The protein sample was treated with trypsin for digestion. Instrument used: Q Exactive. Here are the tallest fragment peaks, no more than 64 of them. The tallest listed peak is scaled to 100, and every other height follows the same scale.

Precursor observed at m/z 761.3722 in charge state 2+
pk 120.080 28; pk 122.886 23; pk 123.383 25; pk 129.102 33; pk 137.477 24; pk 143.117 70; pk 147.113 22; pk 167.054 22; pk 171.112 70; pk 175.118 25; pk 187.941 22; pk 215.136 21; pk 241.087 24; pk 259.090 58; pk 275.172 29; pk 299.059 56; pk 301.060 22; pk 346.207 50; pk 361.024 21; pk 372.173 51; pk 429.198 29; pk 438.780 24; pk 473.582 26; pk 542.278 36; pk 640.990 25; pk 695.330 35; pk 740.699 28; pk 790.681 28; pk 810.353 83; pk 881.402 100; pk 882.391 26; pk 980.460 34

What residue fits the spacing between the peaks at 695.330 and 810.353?
Gap 115.023: asparagine (N) with deamidation, residue mass 115.027.

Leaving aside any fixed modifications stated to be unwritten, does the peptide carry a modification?
Yes, it has deamidation on N8.

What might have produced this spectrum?
AVEELVAN[+0.9840]SFDAGAK
Estimated confidence: 99%

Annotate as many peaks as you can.
120.080 → imm F
129.102 → y1-H2O
143.117 → a2
147.113 → y1
171.112 → b2
259.090 → internal EE
275.172 → y3
346.207 → y4
372.173 → internal EEL
429.198 → b4
542.278 → b5
695.330 → y7
810.353 → y8
881.402 → y9
980.460 → y10